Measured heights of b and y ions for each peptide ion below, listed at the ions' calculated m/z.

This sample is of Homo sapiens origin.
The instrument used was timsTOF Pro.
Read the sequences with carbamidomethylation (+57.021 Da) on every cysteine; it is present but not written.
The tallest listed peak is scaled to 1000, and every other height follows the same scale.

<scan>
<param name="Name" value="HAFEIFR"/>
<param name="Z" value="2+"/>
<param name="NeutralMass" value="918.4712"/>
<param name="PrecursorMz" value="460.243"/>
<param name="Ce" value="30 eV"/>
<mz>322.187 435.271 485.214 564.314 598.298 711.382 782.420</mz>
<height>615 1000 419 426 574 662 777</height>
<assignment>"y2" "y3" "b4" "y4" "b5" "y5" "y6"</assignment>
</scan>

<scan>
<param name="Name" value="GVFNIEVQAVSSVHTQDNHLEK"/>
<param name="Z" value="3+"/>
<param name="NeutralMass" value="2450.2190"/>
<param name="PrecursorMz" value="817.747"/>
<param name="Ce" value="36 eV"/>
<mz>418.208 531.293 747.371 846.919 887.462 896.453 960.974 984.474 1017.516 1074.538 1394.666</mz>
<height>432 484 47 464 474 453 1000 328 422 573 198</height>
<assignment>"b4" "b5" "y13++" "y15++" "b8" "y16++" "y17++" "y8" "y18++" "y19++" "y12"</assignment>
</scan>

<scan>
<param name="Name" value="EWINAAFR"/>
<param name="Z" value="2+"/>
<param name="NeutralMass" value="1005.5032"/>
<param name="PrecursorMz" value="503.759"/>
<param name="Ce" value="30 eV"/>
<mz>322.187 393.224 464.262 578.305 691.389 832.399 877.468</mz>
<height>412 294 539 1000 667 427 328</height>
<assignment>"y2" "y3" "y4" "y5" "y6" "b7" "y7"</assignment>
</scan>

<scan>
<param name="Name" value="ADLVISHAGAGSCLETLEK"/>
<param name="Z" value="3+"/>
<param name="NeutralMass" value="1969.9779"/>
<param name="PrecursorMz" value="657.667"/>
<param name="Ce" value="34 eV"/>
<mz>300.155 399.224 490.287 618.300 686.830 730.346 732.414 736.399 741.356 786.888 892.444 892.964 979.477 1036.498 1079.548 1164.557 1235.594 1372.653</mz>
<height>459 252 532 569 468 720 321 390 413 1000 307 592 239 335 284 335 280 252</height>
<assignment>"b3" "b4" "y4" "y12++" "y13++" "y14++" "y6" "b7" "b15++" "y15++" "y7" "y17++" "y8" "y9" "b12" "y11" "y12" "y13"</assignment>
</scan>

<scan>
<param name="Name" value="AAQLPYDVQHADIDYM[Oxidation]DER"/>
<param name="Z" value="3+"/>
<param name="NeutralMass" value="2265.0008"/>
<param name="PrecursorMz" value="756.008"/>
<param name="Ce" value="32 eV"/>
<mz>271.140 304.162 384.224 481.277 640.764 704.794 729.287 754.328 811.841 844.314 941.899 957.398 998.441 1143.462</mz>
<height>871 129 624 355 532 505 210 398 1000 452 586 769 532 489</height>
<assignment>"b3" "y2" "b4" "b5" "y10++" "y11++" "y5" "y12++" "y13++" "y6" "y15++" "y7" "y16++" "y9"</assignment>
</scan>

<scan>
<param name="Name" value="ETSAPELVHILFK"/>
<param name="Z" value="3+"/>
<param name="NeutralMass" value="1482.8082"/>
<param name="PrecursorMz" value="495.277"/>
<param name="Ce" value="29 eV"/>
<mz>294.181 407.265 548.332 657.408 756.477 869.561 998.603 1095.656</mz>
<height>628 1000 504 520 667 558 295 946</height>
<assignment>"y2" "y3" "y9++" "y5" "y6" "y7" "y8" "y9"</assignment>
</scan>

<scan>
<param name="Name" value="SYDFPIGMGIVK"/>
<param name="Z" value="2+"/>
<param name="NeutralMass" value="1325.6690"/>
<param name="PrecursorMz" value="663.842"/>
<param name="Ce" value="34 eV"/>
<mz>246.181 251.103 359.265 366.130 416.287 513.198 547.327 604.349 610.251 717.433 814.486 961.554 1076.581 1081.502</mz>
<height>735 526 423 415 432 363 235 470 389 338 1000 389 479 303</height>
<assignment>"y2" "b2" "y3" "b3" "y4" "b4" "y5" "y6" "b5" "y7" "y8" "y9" "y10" "b10"</assignment>
</scan>

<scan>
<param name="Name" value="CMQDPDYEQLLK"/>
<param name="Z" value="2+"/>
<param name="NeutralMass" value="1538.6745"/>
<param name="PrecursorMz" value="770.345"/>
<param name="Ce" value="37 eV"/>
<mz>292.078 373.281 420.137 501.340 535.164 793.445 908.472 1005.525 1120.552 1248.611 1379.651</mz>
<height>595 521 372 878 581 439 399 1000 628 567 230</height>
<assignment>"b2" "y3" "b3" "y4" "b4" "y6" "y7" "y8" "y9" "y10" "y11"</assignment>
</scan>

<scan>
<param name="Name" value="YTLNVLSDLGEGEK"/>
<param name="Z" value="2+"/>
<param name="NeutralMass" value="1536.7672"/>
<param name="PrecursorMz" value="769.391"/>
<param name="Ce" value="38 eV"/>
<mz>265.118 333.177 378.202 462.219 492.245 519.241 591.314 632.325 704.398 747.352 834.384 906.457 947.468 1019.541 1046.536 1160.579 1273.663</mz>
<height>355 369 512 251 466 967 507 551 347 218 485 229 1000 209 380 471 201</height>
<assignment>"b2" "y3" "b3" "y4" "b4" "y5" "b5" "y6" "b6" "y7" "y8" "b8" "y9" "b9" "y10" "y11" "y12"</assignment>
</scan>

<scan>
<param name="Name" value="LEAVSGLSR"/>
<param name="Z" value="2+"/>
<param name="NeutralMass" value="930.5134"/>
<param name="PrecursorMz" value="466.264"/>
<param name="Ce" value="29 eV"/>
<mz>243.134 262.151 314.171 519.289 618.357 689.394 818.437</mz>
<height>646 451 496 887 662 1000 970</height>
<assignment>"b2" "y2" "b3" "y5" "y6" "y7" "y8"</assignment>
</scan>

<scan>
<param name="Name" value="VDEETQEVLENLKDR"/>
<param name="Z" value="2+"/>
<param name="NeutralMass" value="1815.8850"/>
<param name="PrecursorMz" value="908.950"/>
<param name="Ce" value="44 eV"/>
<mz>344.145 418.241 473.188 531.325 645.368 702.294 774.410 831.337 887.495 930.405 986.563 1115.605 1243.664 1399.659</mz>
<height>541 294 387 232 407 521 696 299 1000 180 263 552 144 459</height>
<assignment>"b3" "y3" "b4" "y4" "y5" "b6" "y6" "b7" "y7" "b8" "y8" "y9" "y10" "b12"</assignment>
</scan>

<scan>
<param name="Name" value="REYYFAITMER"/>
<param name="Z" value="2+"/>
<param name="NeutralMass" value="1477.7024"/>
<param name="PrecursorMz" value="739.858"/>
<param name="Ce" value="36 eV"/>
<mz>449.214 612.278 649.334 720.371 759.346 830.383 867.439 943.467 1044.515 1175.555 1193.566 1304.598 1322.609</mz>
<height>833 56 1000 488 426 605 451 346 154 278 481 463 284</height>
<assignment>"b3" "b4" "y5" "y6" "b5" "b6" "y7" "b7" "b8" "b9" "y9" "b10" "y10"</assignment>
</scan>

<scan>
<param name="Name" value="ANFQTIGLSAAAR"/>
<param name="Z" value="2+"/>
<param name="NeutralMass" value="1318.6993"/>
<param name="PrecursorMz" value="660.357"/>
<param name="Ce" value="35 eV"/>
<mz>317.193 333.156 388.230 461.214 475.262 562.262 588.346 645.368 675.346 732.367 758.452 845.452 859.500 987.558 1074.558 1134.627 1145.595</mz>
<height>130 199 220 144 302 117 175 1000 90 90 468 79 233 290 97 99 61</height>
<assignment>"y3" "b3" "y4" "b4" "y5" "b5" "y6" "y7" "b6" "b7" "y8" "b8" "y9" "y10" "b11" "y11" "b12"</assignment>
</scan>